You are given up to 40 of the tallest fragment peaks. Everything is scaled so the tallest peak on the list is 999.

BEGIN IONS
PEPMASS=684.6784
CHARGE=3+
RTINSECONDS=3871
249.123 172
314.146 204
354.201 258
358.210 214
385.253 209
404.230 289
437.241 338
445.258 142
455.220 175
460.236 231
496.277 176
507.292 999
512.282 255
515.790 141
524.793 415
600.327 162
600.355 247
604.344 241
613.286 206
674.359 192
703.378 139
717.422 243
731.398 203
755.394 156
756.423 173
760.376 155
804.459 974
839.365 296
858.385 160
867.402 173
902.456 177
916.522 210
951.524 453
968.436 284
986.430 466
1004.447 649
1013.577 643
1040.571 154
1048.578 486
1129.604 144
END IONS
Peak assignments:
404.230: y3 +AWK
604.344: y5 +SL
717.422: y6 +I
804.459: y7 +S
951.524: y8 +F
1048.578: y9 +P
524.793: y9++
1004.447: b8
515.790: y9-H2O++
839.365: b7-H2O
986.430: b8-H2O
249.123: a2
Ranking: {"EFQVHESFPFSISLAWK": "probable, 90%"}
Mods: none; Chemical formula: C99H138N22O26; Theoretical neutral mass: 2051.0153 Da; Share of listed intensity explained: 42%; Backbone bonds with an ion: 6 of 16; Neutral mass: 2051.013 Da; Residues whose order the peaks leave open: E1-F8, S13-L14, A15-K17

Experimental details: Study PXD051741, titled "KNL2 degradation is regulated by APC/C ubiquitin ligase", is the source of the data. Taxon: Arabidopsis thaliana. Sample details: extract: IgG bead affinity purification, in-gel tryptic digest. The protease here was trypsin. Instrument of acquisition: maXis.